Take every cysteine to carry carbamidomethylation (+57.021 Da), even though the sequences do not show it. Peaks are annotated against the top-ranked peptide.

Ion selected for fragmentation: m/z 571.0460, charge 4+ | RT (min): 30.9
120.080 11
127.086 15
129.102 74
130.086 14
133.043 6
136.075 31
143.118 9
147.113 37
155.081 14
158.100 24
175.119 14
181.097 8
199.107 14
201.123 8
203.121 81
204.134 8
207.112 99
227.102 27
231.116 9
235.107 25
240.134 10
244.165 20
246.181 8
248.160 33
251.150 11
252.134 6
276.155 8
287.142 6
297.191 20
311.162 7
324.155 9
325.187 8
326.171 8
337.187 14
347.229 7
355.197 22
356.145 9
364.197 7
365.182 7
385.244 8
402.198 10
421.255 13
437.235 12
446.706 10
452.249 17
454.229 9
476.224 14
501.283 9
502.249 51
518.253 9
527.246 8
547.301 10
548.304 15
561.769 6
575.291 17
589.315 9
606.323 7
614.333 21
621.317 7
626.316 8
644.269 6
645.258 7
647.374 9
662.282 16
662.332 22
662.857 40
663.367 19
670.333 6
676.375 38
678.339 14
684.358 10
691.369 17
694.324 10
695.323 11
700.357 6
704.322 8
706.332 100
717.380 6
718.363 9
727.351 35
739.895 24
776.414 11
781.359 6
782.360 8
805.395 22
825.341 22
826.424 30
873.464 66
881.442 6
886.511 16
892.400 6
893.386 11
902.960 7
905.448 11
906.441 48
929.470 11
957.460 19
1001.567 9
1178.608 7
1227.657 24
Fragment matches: imm(F) 120.080, y1-H2O 129.102, y1-NH3 130.086, y1 147.113, a2 203.121, b2 231.116, y2 248.160, int. GPP 252.134, int. PPE 324.155, int. PEV 326.171, int. PEK-H2O 337.187, y3 347.229, int. PEK 355.197, b7 2+ 402.198, y8 2+ 437.235, int. PPEK 452.249, int. DRFG 476.224, y9 2+ 501.283, b4 502.249, int. PEVSN 527.246, y5 548.304, int. PGPPEK 606.323, y11 2+ 614.333, int. PEVSNV 626.316, y6 647.374, y12 2+ 662.857, a6 678.339, y19 3+ 684.358, y13 2+ 691.369, b6 706.332, y20 3+ 717.380, y14 2+ 739.895, y7 776.414, y8 873.464, a9 929.470, b9 957.460, y9 1001.567, y11 1227.657
Potential peptides:
#1 MVDRFGPPGPPEKPEVSNVTK, probability 0.99
Share of listed intensity explained: 49%
Bond coverage: 16 of 20
Protein: Titin (TTN, Q8WZ42)
Protein positions: 21492-21512
Organism: Homo sapiens
Measured neutral mass: 2280.155 Da
Likely co-fragmented peptide: AVLHPTGPLYCPEEK (3+), giving y2 276.155, b4 421.255, y5 662.282, b7 676.375, y6 825.341, b9 886.511

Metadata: Biological source: Homo sapiens. Sample details: clinical group: histologically normal; time: fetal; material: heart; extract: basic reversed-phase peptide fractionation; method: basic reversed-phase fractionation, LTQ Orbitrap Elite; fraction: 03. The proteins had been digested by trypsin. Peptide fragmentation: HCD.